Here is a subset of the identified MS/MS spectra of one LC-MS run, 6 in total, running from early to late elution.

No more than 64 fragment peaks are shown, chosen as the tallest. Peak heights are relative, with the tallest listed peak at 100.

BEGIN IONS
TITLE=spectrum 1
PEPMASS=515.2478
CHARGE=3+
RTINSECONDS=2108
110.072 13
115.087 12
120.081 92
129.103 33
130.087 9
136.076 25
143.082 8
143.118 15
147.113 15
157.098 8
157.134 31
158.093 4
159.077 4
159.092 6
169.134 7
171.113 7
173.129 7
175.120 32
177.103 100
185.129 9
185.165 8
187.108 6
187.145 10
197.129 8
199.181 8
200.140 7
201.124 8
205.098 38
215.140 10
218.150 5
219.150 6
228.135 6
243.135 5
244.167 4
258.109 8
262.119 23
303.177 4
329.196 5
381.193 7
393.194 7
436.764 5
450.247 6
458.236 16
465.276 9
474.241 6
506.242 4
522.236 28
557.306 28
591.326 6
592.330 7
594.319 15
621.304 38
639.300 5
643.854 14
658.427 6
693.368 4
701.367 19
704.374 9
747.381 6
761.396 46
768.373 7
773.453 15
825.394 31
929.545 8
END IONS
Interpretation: AIEM(ox)FNEKDFAGR
Probability: 0.90
Precursor error: +5.1 ppm | Explained intensity: 19% | Bond coverage: 5 of 12 | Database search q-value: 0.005 | Residues whose order the peaks leave open: A1-I2, E3-E7, K8-D9, A11-G12
Ion assignments: 120.08 imm F | 175.12 y1 | 157.13 a2 | 185.13 b2 | 450.25 y4 | 693.37 y6 | 303.18 y3 | 158.09 y1-NH3

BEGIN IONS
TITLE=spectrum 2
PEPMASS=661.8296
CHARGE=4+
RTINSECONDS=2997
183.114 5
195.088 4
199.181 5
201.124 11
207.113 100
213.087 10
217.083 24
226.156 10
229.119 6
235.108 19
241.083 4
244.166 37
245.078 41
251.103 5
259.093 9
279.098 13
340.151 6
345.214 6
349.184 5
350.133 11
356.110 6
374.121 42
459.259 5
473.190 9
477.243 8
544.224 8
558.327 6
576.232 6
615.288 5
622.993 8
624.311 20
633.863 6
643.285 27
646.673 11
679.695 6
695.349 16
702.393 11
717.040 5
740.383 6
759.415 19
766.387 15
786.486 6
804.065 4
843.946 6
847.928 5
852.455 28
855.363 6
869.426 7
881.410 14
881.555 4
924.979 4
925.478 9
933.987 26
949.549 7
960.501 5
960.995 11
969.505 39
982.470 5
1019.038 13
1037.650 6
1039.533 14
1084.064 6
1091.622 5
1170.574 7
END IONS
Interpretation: AYDEEVAYWNHNDRPLIVNTPK
Probability: 0.99
Precursor error: +6.6 ppm | Explained intensity: 71% | Bond coverage: 15 of 21 | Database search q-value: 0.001 | Residues whose order the peaks leave open: A1-Y2, N12-D13, P15-I17, P21-K22
Ion assignments: 207.11 a2 | 374.12 internal DEE | 245.08 internal DE | 969.51 y16^2+ | 244.17 y2 | 852.46 y14^2+ | 933.99 y15^2+ | 217.08 internal DE-CO | 235.11 b2 | 759.42 y13^2+ | 1019.04 y17^2+ | 279.10 internal YD | 702.39 y12^2+ | 350.13 b3 | 961.00 y16-NH3^2+ | 646.67 y16^3+ | 201.12 internal EV-CO | 226.16 y2-H2O | 925.48 y15-NH3^2+ | 473.19 internal DEEV | 259.09 internal EE | 622.99 y15^3+ | 356.11 internal DEE-H2O | 345.21 y3 | 843.95 y14-NH3^2+ | 229.12 internal EV | 1037.65 y9 | 633.86 y11^2+ | 679.70 y17^3+ | 558.33 y5 | 960.50 y16-H2O^2+ | 459.26 y4 | 251.10 internal YD-CO | 241.08 internal EE-H2O | 804.07 y20^3+ | 881.56 y8 | 924.98 y15-H2O^2+

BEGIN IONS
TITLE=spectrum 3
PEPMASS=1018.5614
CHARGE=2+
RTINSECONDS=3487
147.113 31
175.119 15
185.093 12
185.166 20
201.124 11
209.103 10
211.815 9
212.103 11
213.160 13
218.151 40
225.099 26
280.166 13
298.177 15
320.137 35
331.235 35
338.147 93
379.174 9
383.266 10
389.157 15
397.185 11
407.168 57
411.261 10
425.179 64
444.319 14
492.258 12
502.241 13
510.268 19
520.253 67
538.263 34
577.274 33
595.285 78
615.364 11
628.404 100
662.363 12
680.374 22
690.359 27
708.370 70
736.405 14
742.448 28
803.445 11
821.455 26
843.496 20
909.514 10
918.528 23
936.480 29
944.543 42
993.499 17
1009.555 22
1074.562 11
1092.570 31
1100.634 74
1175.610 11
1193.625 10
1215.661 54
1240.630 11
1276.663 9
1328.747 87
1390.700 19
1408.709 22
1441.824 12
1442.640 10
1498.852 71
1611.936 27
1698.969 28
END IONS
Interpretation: EAHSLGILDGVTTNPSLIAK
Probability: 0.99
Precursor error: +6.5 ppm | Explained intensity: 89% | Bond coverage: 16 of 19 | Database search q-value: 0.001 | Residues whose order the peaks leave open: E1-H3, P15-S16
Ion assignments: 628.40 y6 | 338.15 b3 | 1328.75 y13 | 595.29 b6 | 1100.63 y11 | 1498.85 y15 | 708.37 b7 | 520.25 b5-H2O | 425.18 b4 | 407.17 b4-H2O | 1215.66 y12 | 944.54 y9 | 218.15 y2 | 331.24 y3 | 320.14 b3-H2O | 538.26 b5 | 577.27 b6-H2O | 147.11 y1 | 1092.57 b11 | 936.48 b9 | 1698.97 y17 | 742.45 y7 | 690.36 b7-H2O | 1611.94 y16 | 821.46 b8 | 225.10 internal HS | 680.37 a7 | 1009.56 precursor-H2O^2+ | 1408.71 b14 | 843.50 y8 | 1390.70 b14-H2O | 510.27 a5 | 993.50 b10 | 298.18 internal PSL | 444.32 y4 | 280.17 internal PSL-H2O | 185.09 internal PS | 1441.82 y14 | 1074.56 b11-H2O | 1175.61 b12-H2O | 201.12 y2-NH3 | 212.10 internal NP | 397.19 a4 | 803.45 b8-H2O | 411.26 internal PSLI | 209.10 internal AH | 1193.63 b12 | 909.51 y18-H2O^2+ | 1276.66 b13-H2O

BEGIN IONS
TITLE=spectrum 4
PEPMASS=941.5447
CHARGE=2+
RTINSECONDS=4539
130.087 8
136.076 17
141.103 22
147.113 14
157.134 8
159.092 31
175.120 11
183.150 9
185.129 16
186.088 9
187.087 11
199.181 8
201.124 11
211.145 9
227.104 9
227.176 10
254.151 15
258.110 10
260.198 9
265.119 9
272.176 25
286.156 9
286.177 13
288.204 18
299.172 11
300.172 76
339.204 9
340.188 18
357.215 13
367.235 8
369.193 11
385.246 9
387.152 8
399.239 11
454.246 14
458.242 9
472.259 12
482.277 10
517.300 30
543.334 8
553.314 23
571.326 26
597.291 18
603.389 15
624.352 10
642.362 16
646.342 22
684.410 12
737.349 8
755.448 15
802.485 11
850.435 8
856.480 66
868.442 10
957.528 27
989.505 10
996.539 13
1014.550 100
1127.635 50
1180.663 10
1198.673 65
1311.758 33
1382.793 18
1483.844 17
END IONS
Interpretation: LWVTAIAIGTPIEGAEIK
Probability: 0.99
Precursor error: +7.3 ppm | Explained intensity: 75% | Bond coverage: 13 of 17 | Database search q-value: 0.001 | Residues whose order the peaks leave open: L1-W2, P11-I12, G14-E16
Ion assignments: 1014.55 y10 | 300.17 b2 | 856.48 y8 | 1198.67 y12 | 1127.64 y11 | 1311.76 y13 | 159.09 imm W | 517.30 y5 | 957.53 y9 | 571.33 b5 | 272.18 a2 | 553.31 b5-H2O | 646.34 y6 | 597.29 internal PIEGAE | 340.19 internal PIE | 1382.79 y14 | 1483.84 y15 | 185.13 internal AI | 755.45 b7 | 147.11 y1 | 286.18 internal TAI | 996.54 y10-H2O | 357.22 internal TAIA | 684.41 b6 | 399.24 b3 | 201.12 internal VT | 482.28 b4-H2O | 258.11 internal EGA | 1180.66 y12-H2O | 385.25 internal VTAI | 458.24 internal WVTA | 260.20 y2 | 183.15 internal PI-CO | 211.15 internal PI | 286.16 internal WV | 387.15 internal EGAE | 157.13 internal AI-CO | 543.33 a5 | 130.09 y1-NH3

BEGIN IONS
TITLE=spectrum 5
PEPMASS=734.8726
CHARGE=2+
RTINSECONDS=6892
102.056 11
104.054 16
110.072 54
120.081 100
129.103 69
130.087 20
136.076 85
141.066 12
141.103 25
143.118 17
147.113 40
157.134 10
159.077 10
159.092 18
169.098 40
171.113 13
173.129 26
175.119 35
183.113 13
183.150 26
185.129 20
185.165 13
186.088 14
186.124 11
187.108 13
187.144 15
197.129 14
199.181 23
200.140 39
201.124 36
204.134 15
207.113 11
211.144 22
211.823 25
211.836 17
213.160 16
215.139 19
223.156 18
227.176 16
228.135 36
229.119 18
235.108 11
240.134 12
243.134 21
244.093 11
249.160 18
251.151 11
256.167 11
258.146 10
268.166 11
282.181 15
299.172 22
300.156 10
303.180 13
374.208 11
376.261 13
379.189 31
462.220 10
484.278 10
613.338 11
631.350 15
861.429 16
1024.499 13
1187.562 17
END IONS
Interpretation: APIYYAAGSIEEGK
Probability: 0.99
Precursor error: +4.1 ppm | Explained intensity: 32% | Bond coverage: 7 of 13 | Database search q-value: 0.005 | Residues whose order the peaks leave open: A1-P2, A6-I10
Ion assignments: 136.08 imm Y | 129.10 y1-H2O | 169.10 b2 | 147.11 y1 | 141.10 a2 | 130.09 y1-NH3 | 1187.56 y11 | 861.43 y9 | 282.18 b3 | 204.13 y2 | 187.11 y2-NH3 | 1024.50 y10 | 240.13 internal GSI-H2O | 374.21 internal PIY | 102.06 imm E | 186.12 y2-H2O | 258.15 internal GSI | 462.22 y4

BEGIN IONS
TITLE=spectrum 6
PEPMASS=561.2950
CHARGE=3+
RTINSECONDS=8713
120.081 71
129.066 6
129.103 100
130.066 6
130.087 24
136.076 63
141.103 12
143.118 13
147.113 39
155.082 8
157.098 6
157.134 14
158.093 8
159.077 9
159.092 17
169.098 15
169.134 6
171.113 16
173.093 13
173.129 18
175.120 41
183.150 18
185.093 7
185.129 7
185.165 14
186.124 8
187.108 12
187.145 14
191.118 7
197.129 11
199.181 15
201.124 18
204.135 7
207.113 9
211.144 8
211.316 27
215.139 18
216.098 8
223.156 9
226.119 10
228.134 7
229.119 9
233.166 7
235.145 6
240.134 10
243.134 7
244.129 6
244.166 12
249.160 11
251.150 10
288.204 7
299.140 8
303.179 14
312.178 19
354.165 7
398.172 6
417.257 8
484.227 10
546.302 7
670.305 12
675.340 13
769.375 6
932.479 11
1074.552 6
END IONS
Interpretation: APIYYAAGSIEEGKGR
Probability: 0.90
Precursor error: +9.5 ppm | Explained intensity: 19% | Bond coverage: 7 of 15 | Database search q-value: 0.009 | Residues whose order the peaks leave open: A1-P2, I3-Y5, G8-I10, G13-G15
Ion assignments: 136.08 imm Y | 175.12 y1 | 169.10 b2 | 675.34 y6 | 141.10 a2 | 932.48 y9 | 417.26 y4 | 158.09 y1-NH3 | 546.30 y5 | 1074.55 y11

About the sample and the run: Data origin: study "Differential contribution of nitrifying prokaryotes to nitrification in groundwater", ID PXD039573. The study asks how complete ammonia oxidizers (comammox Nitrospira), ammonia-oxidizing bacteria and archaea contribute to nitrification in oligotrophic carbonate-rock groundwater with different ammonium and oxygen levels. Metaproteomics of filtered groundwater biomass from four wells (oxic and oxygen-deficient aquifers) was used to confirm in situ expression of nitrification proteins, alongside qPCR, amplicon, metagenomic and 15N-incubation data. Sample conditions: material: groundwater filter biomass (0.2 µm); setting: karstic carbonate rock aquifer groundwater; extract: phenol-chloroform protein extract, in-gel tryptic digest. Protease: trypsin. How were the spectra acquired? On Q Exactive HF, using HCD.